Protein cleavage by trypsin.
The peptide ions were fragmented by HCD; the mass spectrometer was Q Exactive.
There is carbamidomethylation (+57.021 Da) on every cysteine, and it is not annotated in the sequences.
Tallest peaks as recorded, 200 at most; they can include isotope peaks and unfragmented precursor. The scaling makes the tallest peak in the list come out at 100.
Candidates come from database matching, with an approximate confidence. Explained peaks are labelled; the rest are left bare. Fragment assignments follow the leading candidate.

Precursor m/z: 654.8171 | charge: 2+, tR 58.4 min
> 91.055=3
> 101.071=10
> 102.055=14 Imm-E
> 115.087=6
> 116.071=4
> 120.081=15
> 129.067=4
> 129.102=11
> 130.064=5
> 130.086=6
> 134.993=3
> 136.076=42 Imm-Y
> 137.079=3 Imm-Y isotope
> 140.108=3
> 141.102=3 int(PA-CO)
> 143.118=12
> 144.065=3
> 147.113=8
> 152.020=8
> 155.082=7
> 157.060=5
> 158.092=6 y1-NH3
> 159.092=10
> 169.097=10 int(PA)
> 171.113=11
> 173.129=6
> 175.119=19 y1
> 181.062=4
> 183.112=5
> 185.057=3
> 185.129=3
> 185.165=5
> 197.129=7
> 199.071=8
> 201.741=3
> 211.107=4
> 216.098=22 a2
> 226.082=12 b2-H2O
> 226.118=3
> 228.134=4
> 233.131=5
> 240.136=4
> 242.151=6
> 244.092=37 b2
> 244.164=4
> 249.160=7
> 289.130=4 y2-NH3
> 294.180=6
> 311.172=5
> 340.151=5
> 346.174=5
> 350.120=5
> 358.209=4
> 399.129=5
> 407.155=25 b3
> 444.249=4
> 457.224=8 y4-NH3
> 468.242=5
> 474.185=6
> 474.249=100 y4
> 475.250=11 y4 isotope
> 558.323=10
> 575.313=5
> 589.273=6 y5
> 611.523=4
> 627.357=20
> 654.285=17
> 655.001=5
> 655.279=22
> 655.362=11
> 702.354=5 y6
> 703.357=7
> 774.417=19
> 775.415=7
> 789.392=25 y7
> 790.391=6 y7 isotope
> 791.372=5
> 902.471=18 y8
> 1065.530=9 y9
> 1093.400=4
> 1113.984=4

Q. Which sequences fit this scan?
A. NEYLSLDPAMR (0.99)

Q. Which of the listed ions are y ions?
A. y1, y4, y5, y6, y7, y8 and y9.

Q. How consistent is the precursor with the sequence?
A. The computed m/z is 654.8163; the error is therefore +1.3 ppm.